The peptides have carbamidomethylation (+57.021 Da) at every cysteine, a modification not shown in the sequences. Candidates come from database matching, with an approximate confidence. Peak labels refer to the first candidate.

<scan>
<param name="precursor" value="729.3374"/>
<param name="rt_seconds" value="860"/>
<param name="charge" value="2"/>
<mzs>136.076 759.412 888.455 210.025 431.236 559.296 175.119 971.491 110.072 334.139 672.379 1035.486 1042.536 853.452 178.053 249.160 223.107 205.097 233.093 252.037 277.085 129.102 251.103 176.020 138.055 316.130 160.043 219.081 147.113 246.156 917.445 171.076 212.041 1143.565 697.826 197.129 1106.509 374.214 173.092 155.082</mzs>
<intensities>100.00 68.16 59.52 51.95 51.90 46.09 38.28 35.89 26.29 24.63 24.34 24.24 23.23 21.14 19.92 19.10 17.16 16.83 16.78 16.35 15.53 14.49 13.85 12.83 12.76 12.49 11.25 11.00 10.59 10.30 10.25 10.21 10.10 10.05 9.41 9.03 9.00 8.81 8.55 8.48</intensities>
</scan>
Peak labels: 136.076 -> imm Y; 155.082 -> int. TA-18; 173.092 -> int. TA; 175.119 -> y1; 219.081 -> int. AM[Oxidation]; 223.107 -> a2; 233.093 -> b2-18; 246.156 -> y2; 251.103 -> b2; 277.085 -> int. M[Oxidation]E; 334.139 -> b3-18; 374.214 -> y4; 431.236 -> y5; 559.296 -> y6; 672.379 -> y7; 759.412 -> y8; 888.455 -> y9; 971.491 -> y10-64; 1035.486 -> y10
Proposed peptide: YSTAM[Oxidation]ESIQGGAAR
Reliability: 99%
Mods: oxidation on M5
Molecular formula: C59H96N18O23S
Theoretical neutral mass: 1456.6616 Da
Mass error: -1.0 ppm
Explained intensity: 63%
Bond coverage: 10 of 13
Taxon: Homo sapiens
Stretches of unproven order: Y1-S2, T3-A4, G11-A12

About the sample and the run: Biological source: Homo sapiens. The sample: run type: fraction series; material: post-mortem brain tissue; clinical group: dementia; fraction: ERLIC fraction 06. The spectra were recorded with HCD fragmentation.